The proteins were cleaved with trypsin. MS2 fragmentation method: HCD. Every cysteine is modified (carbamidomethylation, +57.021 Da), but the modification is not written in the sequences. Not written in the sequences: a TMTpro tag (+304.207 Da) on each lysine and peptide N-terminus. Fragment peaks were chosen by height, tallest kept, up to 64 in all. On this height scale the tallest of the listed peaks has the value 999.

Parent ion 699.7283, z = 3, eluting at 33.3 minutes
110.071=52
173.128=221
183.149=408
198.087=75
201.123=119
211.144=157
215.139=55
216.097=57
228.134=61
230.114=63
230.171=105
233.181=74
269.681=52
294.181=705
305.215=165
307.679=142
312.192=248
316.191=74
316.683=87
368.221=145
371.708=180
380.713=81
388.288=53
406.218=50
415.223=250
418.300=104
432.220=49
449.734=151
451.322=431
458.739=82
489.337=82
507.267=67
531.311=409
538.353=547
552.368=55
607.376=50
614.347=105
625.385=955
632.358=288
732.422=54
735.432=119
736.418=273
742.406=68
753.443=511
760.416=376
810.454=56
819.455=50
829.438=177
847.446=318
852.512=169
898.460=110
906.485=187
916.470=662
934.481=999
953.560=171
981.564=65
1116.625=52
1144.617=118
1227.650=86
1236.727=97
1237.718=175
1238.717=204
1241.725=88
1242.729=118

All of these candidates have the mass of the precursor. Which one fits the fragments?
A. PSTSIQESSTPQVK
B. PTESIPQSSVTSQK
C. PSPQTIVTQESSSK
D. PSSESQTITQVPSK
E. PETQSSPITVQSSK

E (PETQSSPITVQSSK). In terms of matched b and y ions, the counts are 1 for A, 4 for B, 4 for C, 3 for D and 13 for E.

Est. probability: 99%
Ions assigned:
internal TV-CO 173.128
internal PI-CO 183.149
internal QS-H2O 198.087
internal TV 201.123
internal PI 211.144
internal IT 215.139
internal QS 216.097
internal VQ 228.134
internal TQ 230.114
y2^2 269.681
internal PIT-H2O 294.181
tag ion 305.215
internal PIT 312.192
y4-H2O^2 368.221
y1 451.322
b2 531.311
y2 538.353
y3-H2O 607.376
b3-H2O 614.347
y3 625.385
b3 632.358
a4 732.422
y4-H2O 735.432
y4-NH3 736.418
b4-H2O 742.406
y4 753.443
b4 760.416
a5 819.455
b5-H2O 829.438
b5 847.446
y5 852.512
a6 906.485
b6-H2O 916.470
b6 934.481
y6 953.560
a8 1116.625
b8 1144.617
b9-H2O 1227.650